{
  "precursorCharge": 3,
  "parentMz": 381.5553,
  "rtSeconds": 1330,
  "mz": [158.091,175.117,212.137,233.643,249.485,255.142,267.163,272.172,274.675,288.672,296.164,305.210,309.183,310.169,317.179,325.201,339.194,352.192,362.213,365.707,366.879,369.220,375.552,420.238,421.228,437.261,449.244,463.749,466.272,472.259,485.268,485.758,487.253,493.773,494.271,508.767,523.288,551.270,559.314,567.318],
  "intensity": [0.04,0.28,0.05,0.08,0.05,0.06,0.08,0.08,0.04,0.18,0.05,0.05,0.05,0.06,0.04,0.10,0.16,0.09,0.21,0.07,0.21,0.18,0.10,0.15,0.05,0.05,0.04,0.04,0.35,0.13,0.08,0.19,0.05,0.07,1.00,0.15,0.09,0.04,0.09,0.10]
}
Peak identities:
175.117 → y1 +R
272.172 → y2 +P
369.220 → y3 +P
466.272 → y4 +P
233.643 → y4²⁺
567.318 → y5 +T
362.213 → y6²⁺ +R
420.238 → b1 +[TMTpro]-D
288.672 → b2²⁺ +R
339.194 → b3²⁺ +T
158.091 → y1-NH3
255.142 → y2-NH3
352.192 → y3-NH3
449.244 → y4-NH3
559.314 → b2-NH3
375.552 → parent-H2O³⁺
305.210 → intact tag
Hits:
  [TMTpro]-DRTPPPR (very high)
PTMs: a TMTpro tag on the N-terminus
Theoretical neutral mass: 1141.6528 Da
Error: -7.7 ppm
Explained intensity: 45%
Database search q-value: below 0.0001
Observed mass: 1141.644 Da
Stretches of unproven order: none

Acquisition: Species listed for the study: Homo sapiens and Bos taurus. Experimental condition: strain: Expi293; material: cell line tryptic peptides; treatment: Tris quench. Digestion: trypsin. Fragmentation was carried out by HCD, with Orbitrap Ascend as the instrument.